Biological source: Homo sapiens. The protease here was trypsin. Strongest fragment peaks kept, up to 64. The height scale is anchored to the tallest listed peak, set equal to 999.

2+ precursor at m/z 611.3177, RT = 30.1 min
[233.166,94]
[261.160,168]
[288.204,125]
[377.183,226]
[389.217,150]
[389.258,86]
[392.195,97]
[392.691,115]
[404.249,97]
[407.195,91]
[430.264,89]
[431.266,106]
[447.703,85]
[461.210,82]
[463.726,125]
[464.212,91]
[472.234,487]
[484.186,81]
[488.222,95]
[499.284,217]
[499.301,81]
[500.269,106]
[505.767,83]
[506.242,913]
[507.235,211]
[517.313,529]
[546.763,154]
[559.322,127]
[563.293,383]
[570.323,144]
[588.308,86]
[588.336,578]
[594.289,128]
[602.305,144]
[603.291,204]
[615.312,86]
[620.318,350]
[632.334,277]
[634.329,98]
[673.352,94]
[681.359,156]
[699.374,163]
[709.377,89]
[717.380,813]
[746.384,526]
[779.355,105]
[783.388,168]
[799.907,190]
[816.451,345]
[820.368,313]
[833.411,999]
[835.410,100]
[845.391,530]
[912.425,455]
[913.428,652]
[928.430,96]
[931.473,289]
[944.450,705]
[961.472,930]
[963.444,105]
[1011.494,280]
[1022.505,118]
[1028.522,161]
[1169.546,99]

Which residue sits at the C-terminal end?
Residue: arginine (R).

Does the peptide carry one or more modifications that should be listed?
Nope.

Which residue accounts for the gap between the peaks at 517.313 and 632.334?
The interval measures 115.021 and matches aspartate (D), residue mass 115.027.

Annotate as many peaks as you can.
ion	m/z
y2	288.20
y3	389.26
y4	517.31
y5	632.33
y6	746.38
y7	833.41
y8	961.47
b2	261.16
b3	389.22
y4-H2O	499.30
y5-NH3	615.31
y8-NH3	944.45
y8-H2O^2	472.23
a2	233.17
p-H2O^2	602.31

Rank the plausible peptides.
- LFQSNDQTLR - almost certain